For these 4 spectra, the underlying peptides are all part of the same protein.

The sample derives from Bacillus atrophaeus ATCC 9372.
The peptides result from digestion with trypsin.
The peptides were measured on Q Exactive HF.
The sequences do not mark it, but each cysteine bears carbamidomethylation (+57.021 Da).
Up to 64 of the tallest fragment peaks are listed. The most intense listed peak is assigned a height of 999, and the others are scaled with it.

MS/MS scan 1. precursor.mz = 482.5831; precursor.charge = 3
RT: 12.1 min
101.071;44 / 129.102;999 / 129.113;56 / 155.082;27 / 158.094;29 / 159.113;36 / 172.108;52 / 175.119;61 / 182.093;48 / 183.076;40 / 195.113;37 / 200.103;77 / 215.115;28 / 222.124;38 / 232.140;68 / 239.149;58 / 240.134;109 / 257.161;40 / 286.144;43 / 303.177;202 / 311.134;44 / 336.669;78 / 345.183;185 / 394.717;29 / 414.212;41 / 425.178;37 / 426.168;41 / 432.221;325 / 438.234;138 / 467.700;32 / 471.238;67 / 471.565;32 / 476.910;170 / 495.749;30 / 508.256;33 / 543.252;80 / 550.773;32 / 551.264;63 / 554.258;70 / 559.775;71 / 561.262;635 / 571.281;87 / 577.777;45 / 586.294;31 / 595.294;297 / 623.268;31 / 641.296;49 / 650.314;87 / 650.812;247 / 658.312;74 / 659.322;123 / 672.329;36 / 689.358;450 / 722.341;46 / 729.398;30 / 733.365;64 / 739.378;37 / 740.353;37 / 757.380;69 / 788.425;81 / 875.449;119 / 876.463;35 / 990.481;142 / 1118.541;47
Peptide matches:
- KQAQDSVKEEAGR [99%]
Fragment matches:
175.119	y1 +R
232.140	y2 +G
303.177	y3 +A
432.221	y4 +E
561.262	y5 +E
689.358	y6 +K
345.183	y6++
788.425	y7 +V
394.717	y7++
875.449	y8 +S
438.234	y8++
990.481	y9 +D
495.749	y9++
1118.541	y10 +Q
559.775	y10++
595.294	y11++ +A
659.322	y12++ +Q
257.161	b2 +KQ
571.281	b5 +AQD
286.144	b5++
658.312	b6 +S
757.380	b7 +V
158.094	y1-NH3
215.115	y2-NH3
414.212	y4-H2O
543.252	y5-H2O
672.329	y6-NH3
336.669	y6-NH3++
550.773	y10-H2O++
551.264	y10-NH3++
586.294	y11-H2O++
650.314	y12-H2O++
650.812	y12-NH3++
239.149	b2-H2O
240.134	b2-NH3
554.258	b5-NH3
641.296	b6-NH3
739.378	b7-H2O
740.353	b7-NH3
476.910	parent-NH3+++
172.108	int(QA-CO)
200.103	int(QA)
101.071	imm Q
129.113	imm R

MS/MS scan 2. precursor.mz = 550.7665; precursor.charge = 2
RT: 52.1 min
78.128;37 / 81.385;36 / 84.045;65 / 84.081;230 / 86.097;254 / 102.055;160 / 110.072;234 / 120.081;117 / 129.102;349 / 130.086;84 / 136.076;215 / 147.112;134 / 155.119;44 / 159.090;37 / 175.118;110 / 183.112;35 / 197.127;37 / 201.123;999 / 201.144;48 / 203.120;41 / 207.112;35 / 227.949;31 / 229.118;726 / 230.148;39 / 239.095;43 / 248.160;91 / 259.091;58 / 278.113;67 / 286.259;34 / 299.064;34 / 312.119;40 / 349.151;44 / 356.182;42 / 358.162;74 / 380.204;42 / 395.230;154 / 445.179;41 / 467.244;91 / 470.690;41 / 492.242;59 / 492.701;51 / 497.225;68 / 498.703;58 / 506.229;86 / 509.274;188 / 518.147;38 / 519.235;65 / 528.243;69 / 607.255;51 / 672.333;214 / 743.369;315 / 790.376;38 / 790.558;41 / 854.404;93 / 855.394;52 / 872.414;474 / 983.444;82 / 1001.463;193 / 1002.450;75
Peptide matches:
- VEEAYNFTK [99%]
Fragment matches:
147.112	y1 +K
248.160	y2 +T
395.230	y3 +F
509.274	y4 +N
672.333	y5 +Y
743.369	y6 +A
872.414	y7 +E
1001.463	y8 +E
229.118	b2 +VE
358.162	b3 +E
129.102	y1-H2O
130.086	y1-NH3
230.148	y2-H2O
492.242	y4-NH3
854.404	y7-H2O
855.394	y7-NH3
983.444	y8-H2O
201.123	a2
259.091	int(EE)
278.113	int(YN)
349.151	int(AYN)
84.045	imm E-H2O
84.081	imm K-NH3
102.055	imm E
120.081	imm F
136.076	imm Y

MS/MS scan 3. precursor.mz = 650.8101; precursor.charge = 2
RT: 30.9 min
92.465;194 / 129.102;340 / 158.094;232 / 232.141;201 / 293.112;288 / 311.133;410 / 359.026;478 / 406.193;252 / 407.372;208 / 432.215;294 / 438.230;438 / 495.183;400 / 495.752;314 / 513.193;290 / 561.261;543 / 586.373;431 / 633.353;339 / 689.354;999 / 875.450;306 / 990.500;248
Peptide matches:
- (-17.03)-QAQDSVKEEAGR [99%]
Fragment matches:
232.141	y2 +GR
432.215	y4 +EA
561.261	y5 +E
689.354	y6 +K
875.450	y8 +SV
438.230	y8++
990.500	y9 +D
495.752	y9++
311.133	b3 +(-17.03)-QAQ
513.193	b5 +DS
158.094	y1-NH3
495.183	b5-H2O

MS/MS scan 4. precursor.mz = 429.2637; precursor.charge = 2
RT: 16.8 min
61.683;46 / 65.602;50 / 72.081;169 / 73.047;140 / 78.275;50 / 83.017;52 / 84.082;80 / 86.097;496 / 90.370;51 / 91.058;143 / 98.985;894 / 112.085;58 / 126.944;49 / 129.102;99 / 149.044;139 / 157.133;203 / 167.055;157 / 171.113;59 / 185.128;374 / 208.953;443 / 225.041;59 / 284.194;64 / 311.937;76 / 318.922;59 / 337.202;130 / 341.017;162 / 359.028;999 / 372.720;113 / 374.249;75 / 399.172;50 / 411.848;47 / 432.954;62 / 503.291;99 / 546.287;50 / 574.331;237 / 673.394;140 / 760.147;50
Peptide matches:
- IAVAEARK [99%]
Fragment matches:
374.249	y3 +ARK
503.291	y4 +E
574.331	y5 +A
673.394	y6 +V
337.202	y6++
372.720	y7++ +A
185.128	b2 +IA
284.194	b3 +V
129.102	y1-H2O
157.133	a2
72.081	imm V
84.082	imm K-NH3
86.097	imm L/I
112.085	imm R-NH3

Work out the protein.
Small ribosomal subunit protein uS2 (rpsB, A0ABM5LWD6).

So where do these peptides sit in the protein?
VEEAYNFTK (50-58), KQAQDSVKEEAGR (74-86), QAQDSVKEEAGR (75-86), IAVAEARK (171-178).

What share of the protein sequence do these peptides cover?
Residue count: 30 covered of 243 total (12%).